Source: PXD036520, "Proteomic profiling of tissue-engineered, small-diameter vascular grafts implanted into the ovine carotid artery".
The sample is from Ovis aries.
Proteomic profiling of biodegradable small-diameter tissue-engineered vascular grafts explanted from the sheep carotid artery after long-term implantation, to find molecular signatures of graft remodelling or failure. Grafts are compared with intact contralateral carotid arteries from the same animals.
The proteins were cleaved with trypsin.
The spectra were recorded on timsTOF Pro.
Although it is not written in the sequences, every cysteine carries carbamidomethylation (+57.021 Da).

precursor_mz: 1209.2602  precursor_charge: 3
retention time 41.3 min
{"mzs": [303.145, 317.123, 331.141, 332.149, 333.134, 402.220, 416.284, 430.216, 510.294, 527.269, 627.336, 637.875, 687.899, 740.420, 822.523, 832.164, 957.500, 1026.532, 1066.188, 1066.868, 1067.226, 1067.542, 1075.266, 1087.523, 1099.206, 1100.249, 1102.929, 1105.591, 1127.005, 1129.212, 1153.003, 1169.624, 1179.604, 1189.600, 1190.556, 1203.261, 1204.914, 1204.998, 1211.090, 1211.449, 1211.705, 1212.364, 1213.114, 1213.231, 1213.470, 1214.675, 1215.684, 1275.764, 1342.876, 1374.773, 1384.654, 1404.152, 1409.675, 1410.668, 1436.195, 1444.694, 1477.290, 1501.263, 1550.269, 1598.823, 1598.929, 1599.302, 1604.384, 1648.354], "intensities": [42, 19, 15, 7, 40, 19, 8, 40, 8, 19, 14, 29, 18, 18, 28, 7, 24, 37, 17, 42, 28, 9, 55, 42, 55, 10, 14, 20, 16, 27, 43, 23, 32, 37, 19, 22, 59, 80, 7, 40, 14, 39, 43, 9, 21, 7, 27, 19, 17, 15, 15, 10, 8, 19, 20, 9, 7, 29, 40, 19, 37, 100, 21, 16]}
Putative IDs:
1. CGLVPVLAENYETEGTDCKDTPEKGYLAVAVVK | 60%
Observed mass: 3624.759 Da
Peak labels: 303.145 a3, 331.141 b3, 416.284 y4, 430.216 b4, 527.269 b5, 687.899 y13^2, 1203.261 prec-H2O^3, 1374.773 y13, 1550.269 y28^2, 1648.354 y30^2